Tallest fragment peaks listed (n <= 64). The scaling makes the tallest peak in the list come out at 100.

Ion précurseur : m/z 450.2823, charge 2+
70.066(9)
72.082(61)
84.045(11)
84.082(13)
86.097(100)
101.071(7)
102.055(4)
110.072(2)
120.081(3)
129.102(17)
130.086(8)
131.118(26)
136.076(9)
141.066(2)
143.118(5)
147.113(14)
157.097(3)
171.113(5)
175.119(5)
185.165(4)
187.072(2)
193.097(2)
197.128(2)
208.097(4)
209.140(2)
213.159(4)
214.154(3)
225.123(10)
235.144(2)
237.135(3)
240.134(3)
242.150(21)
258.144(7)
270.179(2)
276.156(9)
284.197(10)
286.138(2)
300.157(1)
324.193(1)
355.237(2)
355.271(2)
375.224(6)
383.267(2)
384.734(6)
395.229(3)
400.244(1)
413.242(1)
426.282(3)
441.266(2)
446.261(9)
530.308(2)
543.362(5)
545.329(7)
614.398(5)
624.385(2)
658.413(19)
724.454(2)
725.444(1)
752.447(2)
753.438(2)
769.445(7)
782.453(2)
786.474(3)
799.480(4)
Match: LQLVAVEK
Reliability: very strong
Could also be: none
Molecular formula: C41H74N10O12
Matched intensity: 75%
Bond coverage: 7 of 7
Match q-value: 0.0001
From protein: PBS lyase HEAT-like repeat protein (MXAN_3838, Q1D5Q3)
Protein's organism: Myxococcus xanthus
Precursor neutral mass: 898.550 Da
Order not fixed by the main ion series: none
Assigned peaks:
70.066(9) "unassigned"
72.082(61) "V immonium"
84.045(11) "E-H2O immonium"
84.082(13) "K-NH3 immonium"
86.097(100) "L/I immonium"
101.071(7) "Q immonium"
102.055(4) "E immonium"
110.072(2) "unassigned"
120.081(3) "unassigned"
129.102(17) "y1-H2O+"
130.086(8) "y1-NH3+"
131.118(26) "unassigned"
136.076(9) "unassigned"
141.066(2) "unassigned"
143.118(5) "int VA-CO"
147.113(14) "y1+"
157.097(3) "unassigned"
171.113(5) "int VA"
175.119(5) "unassigned"
185.165(4) "int LV-CO"
187.072(2) "unassigned"
193.097(2) "unassigned"
197.128(2) "unassigned"
208.097(4) "unassigned"
209.140(2) "unassigned"
213.159(4) "int LV"
214.154(3) "a2+"
225.123(10) "b2-NH3+"
235.144(2) "unassigned"
237.135(3) "unassigned"
240.134(3) "unassigned"
242.150(21) "b2+"
258.144(7) "y2-H2O+"
270.179(2) "int VAV"
276.156(9) "y2+"
284.197(10) "int LVA"
286.138(2) "unassigned"
300.157(1) "int AVE"
324.193(1) "unassigned"
355.237(2) "b3+"
355.271(2) "unassigned"
375.224(6) "y3+"
383.267(2) "int LVAV"
384.734(6) "y7-H2O++"
395.229(3) "unassigned"
400.244(1) "unassigned"
413.242(1) "unassigned"
426.282(3) "unassigned"
441.266(2) "unassigned"
446.261(9) "y4+"
530.308(2) "unassigned"
543.362(5) "unassigned"
545.329(7) "y5+"
614.398(5) "unassigned"
624.385(2) "unassigned"
658.413(19) "y6+"
724.454(2) "unassigned"
725.444(1) "unassigned"
752.447(2) "unassigned"
753.438(2) "unassigned"
769.445(7) "y7-NH3+"
782.453(2) "unassigned"
786.474(3) "y7+"
799.480(4) "unassigned"

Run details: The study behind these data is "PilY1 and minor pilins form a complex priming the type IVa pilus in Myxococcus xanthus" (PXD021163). The sample comes from Myxococcus xanthus DK 1622. Sample details: strain: DK1622 derivative. Proteins were subjected to digestion with trypsin. Data acquired on Q Exactive.